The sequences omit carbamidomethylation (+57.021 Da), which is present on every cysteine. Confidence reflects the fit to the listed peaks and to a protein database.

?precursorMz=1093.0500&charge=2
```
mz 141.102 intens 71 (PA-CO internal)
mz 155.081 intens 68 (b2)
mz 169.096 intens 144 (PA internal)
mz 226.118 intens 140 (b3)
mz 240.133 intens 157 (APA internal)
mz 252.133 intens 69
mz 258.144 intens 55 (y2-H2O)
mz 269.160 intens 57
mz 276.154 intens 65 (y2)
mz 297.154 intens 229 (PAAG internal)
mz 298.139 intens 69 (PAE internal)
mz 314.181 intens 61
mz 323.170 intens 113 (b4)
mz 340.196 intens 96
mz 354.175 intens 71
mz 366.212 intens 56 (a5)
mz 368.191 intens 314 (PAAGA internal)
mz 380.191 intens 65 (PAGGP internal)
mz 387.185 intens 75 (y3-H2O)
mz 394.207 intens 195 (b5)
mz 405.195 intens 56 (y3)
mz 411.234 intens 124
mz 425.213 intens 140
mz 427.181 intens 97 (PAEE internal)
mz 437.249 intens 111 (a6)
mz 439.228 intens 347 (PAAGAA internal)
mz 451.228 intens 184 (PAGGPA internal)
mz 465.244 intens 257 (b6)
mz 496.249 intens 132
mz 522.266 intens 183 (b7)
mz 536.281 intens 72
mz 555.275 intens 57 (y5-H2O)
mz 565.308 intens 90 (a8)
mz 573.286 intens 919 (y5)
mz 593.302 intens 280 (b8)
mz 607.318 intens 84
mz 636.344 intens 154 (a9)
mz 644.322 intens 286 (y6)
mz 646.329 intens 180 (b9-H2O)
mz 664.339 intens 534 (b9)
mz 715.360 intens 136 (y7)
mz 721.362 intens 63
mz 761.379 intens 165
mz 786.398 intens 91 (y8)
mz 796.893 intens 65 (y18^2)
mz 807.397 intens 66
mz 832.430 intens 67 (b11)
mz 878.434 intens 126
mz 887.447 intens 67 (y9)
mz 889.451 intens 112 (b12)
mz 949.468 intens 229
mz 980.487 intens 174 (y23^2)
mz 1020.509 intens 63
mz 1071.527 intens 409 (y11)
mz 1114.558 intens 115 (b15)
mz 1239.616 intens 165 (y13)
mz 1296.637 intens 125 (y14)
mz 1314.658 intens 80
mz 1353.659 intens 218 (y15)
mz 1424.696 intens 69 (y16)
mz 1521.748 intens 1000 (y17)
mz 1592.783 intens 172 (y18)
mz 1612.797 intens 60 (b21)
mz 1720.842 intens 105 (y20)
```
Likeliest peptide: GPAPAAGAAPAGGPAPSTAAAPAEEK [probable]
Elemental formula: C94H149N27O33
Monoisotopic mass: 2184.0811 Da
Explained intensity: 84%
Cleavages seen: 20 of 25
Source protein: Large ribosomal subunit protein P1 (RPLP1, P05386)
Protein positions: 67-92
Protein's organism: Homo sapiens

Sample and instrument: Taxonomy: Homo sapiens. Recorded for this sample: strain: HEK293; material: cells; extract: total proteome; method: SILAC labelling; fraction: 12. Tandem mass spectra were obtained by HCD.